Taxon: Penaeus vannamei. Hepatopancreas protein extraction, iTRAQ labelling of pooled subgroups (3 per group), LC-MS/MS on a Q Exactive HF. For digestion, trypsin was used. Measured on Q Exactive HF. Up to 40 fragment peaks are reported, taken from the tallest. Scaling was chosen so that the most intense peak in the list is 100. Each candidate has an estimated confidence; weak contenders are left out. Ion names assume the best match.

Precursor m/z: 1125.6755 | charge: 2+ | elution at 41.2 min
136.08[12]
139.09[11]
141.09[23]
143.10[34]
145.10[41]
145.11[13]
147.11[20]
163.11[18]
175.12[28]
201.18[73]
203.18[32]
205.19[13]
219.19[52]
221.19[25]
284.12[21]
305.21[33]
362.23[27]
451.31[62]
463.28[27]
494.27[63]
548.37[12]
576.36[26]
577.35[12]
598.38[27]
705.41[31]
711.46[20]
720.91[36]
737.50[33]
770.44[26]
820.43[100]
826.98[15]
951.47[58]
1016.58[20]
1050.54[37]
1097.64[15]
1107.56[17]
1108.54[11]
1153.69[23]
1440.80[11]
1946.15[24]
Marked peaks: {"y1": 451.31, "b8^2": 720.91, "b1": 737.50, "cleaved tag": 305.21, "y2": 598.38, "b9^2": 770.44, "b5": 1153.69, "y3": 711.46, "b10^2": 826.98, "y7": 1097.64, "b8": 1440.80}
Candidate sequences:
- (+304.21)-K(+304.21)TISDASEVLFK(+304.21): 99%
Molecular formula: C81[13C]21H172N23[15N]3O29
Intensity explained: 25%
Cleavages seen: 6 of 11
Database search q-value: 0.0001
From protein: VWFA domain-containing protein (C7M84_015310, A0A423SR26)
Location: 47-58
Protein's organism: Penaeus vannamei
Observed mass: 2249.336 Da